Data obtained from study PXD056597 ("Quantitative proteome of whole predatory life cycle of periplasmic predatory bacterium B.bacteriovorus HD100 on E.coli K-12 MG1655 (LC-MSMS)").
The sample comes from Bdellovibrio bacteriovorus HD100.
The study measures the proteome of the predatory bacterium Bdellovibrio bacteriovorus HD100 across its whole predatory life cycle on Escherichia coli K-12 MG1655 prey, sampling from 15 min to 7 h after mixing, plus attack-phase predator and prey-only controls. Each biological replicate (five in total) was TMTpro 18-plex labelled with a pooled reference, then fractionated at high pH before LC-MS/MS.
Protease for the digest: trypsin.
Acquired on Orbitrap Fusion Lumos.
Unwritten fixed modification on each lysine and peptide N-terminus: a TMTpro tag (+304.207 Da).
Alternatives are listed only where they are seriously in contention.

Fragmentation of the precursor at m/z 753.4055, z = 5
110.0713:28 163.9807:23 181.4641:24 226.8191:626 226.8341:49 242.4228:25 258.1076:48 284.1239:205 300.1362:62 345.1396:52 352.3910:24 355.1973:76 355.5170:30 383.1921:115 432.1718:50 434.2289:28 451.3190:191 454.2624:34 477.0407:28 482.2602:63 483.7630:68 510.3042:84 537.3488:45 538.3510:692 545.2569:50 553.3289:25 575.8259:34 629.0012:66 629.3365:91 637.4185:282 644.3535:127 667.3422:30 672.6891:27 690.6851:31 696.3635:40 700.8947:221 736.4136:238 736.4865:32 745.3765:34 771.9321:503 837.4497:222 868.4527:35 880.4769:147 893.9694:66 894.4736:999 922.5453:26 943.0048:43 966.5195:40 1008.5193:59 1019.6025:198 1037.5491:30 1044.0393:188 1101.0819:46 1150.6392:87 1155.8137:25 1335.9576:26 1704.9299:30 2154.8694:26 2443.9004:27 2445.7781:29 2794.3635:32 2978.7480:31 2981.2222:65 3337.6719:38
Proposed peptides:
  TFAQDVALHIAAMNPMAISSEQIPADVVSK (secure)
PTMs: only the fixed ones | Formula: C154[13C]14H274N38[15N]4O50S2 | Bond coverage: 19 of 29 | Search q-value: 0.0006 | Protein match: Elongation factor Ts (tsf, P61331) | Species: Bdellovibrio bacteriovorus | Neutral mass: 3761.991 Da | Order not shown by the fragments: T1-F2, A3-V6, I18-I23, A25-D26
Annotated peaks: b14(2+) at 894.4736, y2 at 538.3510, b12(2+) at 771.9321, y3 at 637.4185, b11(2+) at 736.4136, b13(2+) at 837.4497, b10(2+) at 700.8947, internal-PAD at 284.1239, y7 at 1019.6025, y1 at 451.3190, b17(2+) at 1044.0393, b9(2+) at 644.3535, internal-PADV at 383.1921, b8 at 1150.6392, y7(2+) at 510.3042, internal-PADVV at 482.2602, internal-PMA at 300.1362, b16(2+) at 1008.5193, internal-SEQ at 345.1396, internal-SSEQ at 432.1718, internal-EQ at 258.1076, b15(2+) at 943.0048, b6 at 966.5195, y4 at 736.4865, b7 at 1037.5491, imm(H) at 110.0713, y6 at 922.5453, b2 at 553.3289